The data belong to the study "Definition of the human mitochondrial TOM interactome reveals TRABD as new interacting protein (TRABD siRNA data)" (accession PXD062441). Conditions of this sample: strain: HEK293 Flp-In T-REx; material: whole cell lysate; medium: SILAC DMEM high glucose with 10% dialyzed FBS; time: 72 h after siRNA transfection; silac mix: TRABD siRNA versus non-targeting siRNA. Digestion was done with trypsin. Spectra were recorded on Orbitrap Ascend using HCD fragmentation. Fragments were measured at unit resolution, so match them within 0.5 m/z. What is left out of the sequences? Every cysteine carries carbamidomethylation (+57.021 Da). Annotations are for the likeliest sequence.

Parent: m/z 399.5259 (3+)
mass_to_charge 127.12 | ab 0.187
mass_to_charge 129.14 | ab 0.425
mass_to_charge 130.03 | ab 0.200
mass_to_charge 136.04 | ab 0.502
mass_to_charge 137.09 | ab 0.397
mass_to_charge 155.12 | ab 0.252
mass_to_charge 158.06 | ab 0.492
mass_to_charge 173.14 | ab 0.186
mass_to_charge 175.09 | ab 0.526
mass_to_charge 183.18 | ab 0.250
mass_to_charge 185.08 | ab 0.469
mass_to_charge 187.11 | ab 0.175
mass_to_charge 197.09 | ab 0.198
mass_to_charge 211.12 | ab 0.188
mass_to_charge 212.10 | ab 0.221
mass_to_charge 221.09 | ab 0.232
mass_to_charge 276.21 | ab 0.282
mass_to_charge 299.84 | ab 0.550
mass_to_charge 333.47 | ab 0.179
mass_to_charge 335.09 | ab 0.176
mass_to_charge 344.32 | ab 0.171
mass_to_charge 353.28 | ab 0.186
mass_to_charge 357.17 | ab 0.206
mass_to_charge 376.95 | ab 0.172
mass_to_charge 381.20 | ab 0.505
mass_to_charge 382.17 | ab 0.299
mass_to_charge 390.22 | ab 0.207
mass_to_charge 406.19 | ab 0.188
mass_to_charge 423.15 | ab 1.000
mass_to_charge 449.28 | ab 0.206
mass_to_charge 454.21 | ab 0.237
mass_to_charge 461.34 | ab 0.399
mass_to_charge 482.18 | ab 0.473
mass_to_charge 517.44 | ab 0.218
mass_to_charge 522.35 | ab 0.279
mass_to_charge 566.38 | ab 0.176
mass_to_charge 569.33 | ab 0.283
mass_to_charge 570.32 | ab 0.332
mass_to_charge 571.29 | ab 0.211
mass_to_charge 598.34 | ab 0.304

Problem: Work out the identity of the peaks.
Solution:
y1 155.12
y4 423.15
y4(2+) 212.10
y9(2+) 570.32
b3 353.28
b4 482.18
y4-17 406.19
b3-18 335.09
Imm-Y 136.04

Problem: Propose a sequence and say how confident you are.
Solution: GR[Label:13C(6)15N(4)]EEYEGPNK[Label:13C(6)15N(2)]
Posterior probability: 99%
Lower-ranked matches: n/a